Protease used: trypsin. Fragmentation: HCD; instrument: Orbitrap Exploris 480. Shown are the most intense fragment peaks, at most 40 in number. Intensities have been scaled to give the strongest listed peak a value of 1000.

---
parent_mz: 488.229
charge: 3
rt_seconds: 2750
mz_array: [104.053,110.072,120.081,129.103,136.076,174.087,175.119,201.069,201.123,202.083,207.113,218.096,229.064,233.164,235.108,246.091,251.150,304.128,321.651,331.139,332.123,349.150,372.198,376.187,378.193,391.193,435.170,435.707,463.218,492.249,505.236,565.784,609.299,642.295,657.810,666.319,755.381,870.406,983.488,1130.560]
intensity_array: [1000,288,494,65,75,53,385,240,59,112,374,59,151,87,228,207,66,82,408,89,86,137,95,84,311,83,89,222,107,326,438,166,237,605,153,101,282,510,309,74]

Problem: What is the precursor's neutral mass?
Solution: That works out to 1461.665 Da: (m/z − 1.00728) × 3.

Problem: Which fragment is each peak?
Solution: 104.053 (imm(M)), 110.072 (imm(H)), 120.081 (imm(F)), 174.087 (internal NS-28), 175.119 (y1), 202.083 (internal NS), 207.113 (internal SF-28), 218.096 (a2), 229.064 (b2-17), 235.108 (internal SF), 246.091 (b2), 251.150 (internal IH), 321.651 (y5^2), 331.139 (internal NSF-18), 349.150 (internal NSF), 376.187 (internal FLD), 378.193 (y6^2), 391.193 (y3), 435.707 (y7^2), 463.218 (internal SFLD), 492.249 (y8^2), 505.236 (y4), 565.784 (y9^2), 609.299 (y10^2), 642.295 (y5), 657.810 (y11-17^2), 666.319 (y11^2), 755.381 (y6), 870.406 (y7), 983.488 (y8), 1130.560 (y9)

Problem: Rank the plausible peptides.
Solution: MNSFLDIHNTDR
P(correct): 0.99

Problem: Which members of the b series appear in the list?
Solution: b2.